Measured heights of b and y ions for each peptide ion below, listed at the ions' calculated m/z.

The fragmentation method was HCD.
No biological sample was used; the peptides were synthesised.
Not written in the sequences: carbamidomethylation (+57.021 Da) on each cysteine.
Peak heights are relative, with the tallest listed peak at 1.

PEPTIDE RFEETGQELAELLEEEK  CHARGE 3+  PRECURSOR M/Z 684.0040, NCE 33
(147.1128) 0.09 (y1)
(276.1554) 0.12 (y2)
(304.1768) 0.02 (b2)
(332.1585) 0.01 (b5++)
(360.6692) 0.02 (b6++)
(405.1980) 0.13 (y3)
(424.6985) 0.04 (b7++)
(433.2194) 0.09 (b3)
(489.2198) 0.15 (b8++)
(534.2406) 0.27 (y4)
(537.2899) 0.06 (y9++)
(545.7618) 0.04 (b9++)
(562.2620) 0.19 (b4)
(581.2804) 0.02 (b10++)
(645.8017) 0.01 (b11++)
(647.3246) 0.32 (y5)
(663.3097) 0.25 (b5)
(720.3311) 0.23 (b6)
(760.4087) 0.25 (y6)
(848.3897) 0.42 (b7)
(889.4513) 0.36 (y7)
(960.4884) 0.52 (y8)
(977.4323) 1.00 (b8)
(1073.5725) 0.20 (y9)
(1090.5164) 0.14 (b9)
(1161.5535) 0.07 (b10)
(1202.6151) 0.06 (y10)
(1290.5961) 0.13 (b11)
(1403.6802) 0.02 (b12)

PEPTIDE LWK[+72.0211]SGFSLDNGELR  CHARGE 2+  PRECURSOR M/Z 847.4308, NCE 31
(175.1190) 0.18 (y1)
(300.1707) 0.33 (b2)
(417.2456) 0.01 (y3)
(452.2302) 0.03 (y8++)
(474.2671) 0.13 (y4)
(500.2867) 0.33 (b3)
(525.7643) 0.01 (y9++)
(587.3188) 0.06 (b4)
(588.3100) 0.29 (y5)
(597.7911) 0.01 (y11++)
(639.3117) 0.01 (b11++)
(644.3402) 0.03 (b5)
(697.8492) 0.07 (y12++)
(703.3369) 0.26 (y6)
(760.3750) 0.02 (b13++)
(790.8888) 0.04 (y13++)
(791.4086) 0.13 (b6)
(816.4210) 0.18 (y7)
(878.4407) 0.01 (b7)
(903.4531) 0.49 (y8)
(1050.5215) 0.15 (y9)
(1107.5430) 0.46 (y10)
(1194.5750) 1.00 (y11)
(1220.5946) 0.01 (b10)
(1394.6910) 0.45 (y12)
(1519.7427) 0.01 (b13)

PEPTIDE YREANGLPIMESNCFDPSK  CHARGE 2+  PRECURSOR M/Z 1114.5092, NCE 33
(147.1128) 0.10 (y1)
(234.1448) 0.21 (y2)
(331.1976) 1.00 (y3)
(446.2245) 0.08 (y4)
(804.3999) 0.46 (b7)
(954.3986) 0.10 (y8)
(1014.5367) 0.09 (b9)
(1145.5771) 0.12 (b10)
(1424.6184) 0.13 (y12)
(1475.6947) 0.07 (b13)
(1897.8208) 0.54 (b16)

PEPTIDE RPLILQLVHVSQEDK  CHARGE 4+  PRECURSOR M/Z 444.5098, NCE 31
(147.1128) 0.18 (y1)
(240.6683) 0.03 (b4++)
(254.1611) 0.25 (b2)
(262.1397) 0.30 (y2)
(297.2103) 0.02 (b5++)
(361.2396) 0.03 (b6++)
(367.2452) 0.99 (b3)
(391.1823) 0.03 (y3)
(421.7038) 0.40 (y7++)
(432.5700) 0.01 (y11+++)
(471.2380) 0.18 (y8++)
(480.3293) 1.00 (b4)
(519.2409) 0.02 (y4)
(527.7800) 0.10 (y9++)
(585.3795) 0.01 (b10++)
(591.8093) 0.28 (y10++)
(593.4133) 0.19 (b5)
(606.2729) 0.29 (y5)
(705.3414) 0.15 (y6)
(721.4719) 0.02 (b6)
(842.4003) 0.11 (y7)
(941.4687) 0.04 (y8)
(1054.5527) 0.01 (y9)

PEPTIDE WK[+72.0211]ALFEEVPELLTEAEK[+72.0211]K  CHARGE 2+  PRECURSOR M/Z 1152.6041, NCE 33
(147.1128) 0.04 (y1)
(347.2289) 0.22 (y2)
(387.2027) 0.68 (b2)
(458.2398) 0.84 (b3)
(476.2715) 0.07 (y3)
(547.3086) 0.22 (y4)
(571.3239) 0.12 (b4)
(676.3512) 0.13 (y5)
(718.3923) 0.04 (b5)
(729.3903) 0.02 (y12++)
(777.3989) 0.27 (y6)
(847.4349) 0.04 (b6)
(890.4829) 0.16 (y7)
(976.4775) 0.05 (b7)
(1003.5670) 0.10 (y8)
(1075.5459) 0.04 (b8)
(1132.6096) 0.03 (y9)
(1229.6624) 1.00 (y10)
(1328.7307) 0.17 (y11)
(1457.7733) 0.15 (y12)
(1586.8159) 0.10 (y13)
(1733.8844) 0.13 (y14)
(1846.9684) 0.05 (y15)
(1918.0055) 0.08 (y16)